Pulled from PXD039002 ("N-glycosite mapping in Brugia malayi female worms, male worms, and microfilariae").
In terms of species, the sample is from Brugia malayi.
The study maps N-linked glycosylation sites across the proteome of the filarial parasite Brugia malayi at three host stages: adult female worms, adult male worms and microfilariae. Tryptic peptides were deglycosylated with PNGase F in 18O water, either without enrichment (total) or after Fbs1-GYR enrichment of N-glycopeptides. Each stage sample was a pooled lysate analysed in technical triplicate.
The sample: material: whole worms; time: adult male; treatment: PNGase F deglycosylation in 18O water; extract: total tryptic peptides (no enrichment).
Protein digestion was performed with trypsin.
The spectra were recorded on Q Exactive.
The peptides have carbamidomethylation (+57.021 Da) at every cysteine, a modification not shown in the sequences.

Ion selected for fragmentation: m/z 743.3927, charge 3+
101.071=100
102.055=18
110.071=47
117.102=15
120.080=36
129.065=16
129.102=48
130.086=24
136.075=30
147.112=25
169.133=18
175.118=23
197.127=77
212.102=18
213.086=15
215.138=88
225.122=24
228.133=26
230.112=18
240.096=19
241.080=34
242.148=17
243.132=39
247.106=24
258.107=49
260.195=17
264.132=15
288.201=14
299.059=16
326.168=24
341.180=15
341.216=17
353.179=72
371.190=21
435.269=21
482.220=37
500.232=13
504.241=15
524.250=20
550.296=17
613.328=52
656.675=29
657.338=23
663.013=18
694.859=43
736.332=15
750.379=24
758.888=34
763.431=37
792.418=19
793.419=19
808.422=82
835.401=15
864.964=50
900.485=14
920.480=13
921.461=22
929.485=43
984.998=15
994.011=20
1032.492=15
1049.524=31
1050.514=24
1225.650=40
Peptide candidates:
#1 ELQELVQYPVEHPDKYLK	99%
Molecular formula: C103H158N24O31
Explained intensity: 72%
Annotated peaks: 147.11 [y1] | 260.20 [y2] | 763.43 [y6] | 900.49 [y7] | 1225.65 [y10] | 613.33 [y10++] | 694.86 [y11++] | 758.89 [y12++] | 808.42 [y13++] | 864.96 [y14++] | 929.49 [y15++] | 243.13 [b2] | 371.19 [b3] | 500.23 [b4] | 129.10 [y1-H2O] | 130.09 [y1-NH3] | 750.38 [y12-NH3++] | 920.48 [y15-H2O++] | 225.12 [b2-H2O] | 353.18 [b3-H2O] | 482.22 [b4-H2O] | 102.06 [a1] | 215.14 [a2] | 169.13 [PV-CO internal] | 197.13 [PV internal] | 213.09 [PD internal] | 228.13 [VQ internal] | 230.11 [QE-CO internal] | 240.10 [QE-H2O internal] | 242.15 [LQ internal] | 258.11 [QE internal] | 326.17 [PVE internal] | 341.18 [PDK internal] | 341.22 [LVQ internal] | 504.24 [PDKY internal] | 101.07 [imm. Q] | 110.07 [imm. H] | 136.08 [imm. Y]
Probably mixed in: IDHQNQVQTLQEEIDFIR, 3+, precursor 742.71. Ions: 175.12 [y1] | 288.20 [y2] | 435.27 [y3] | 550.30 [y4] | 736.33 [b6] | 792.42 [y6] | 835.40 [b7] | 921.46 [y7] | 1049.52 [y8]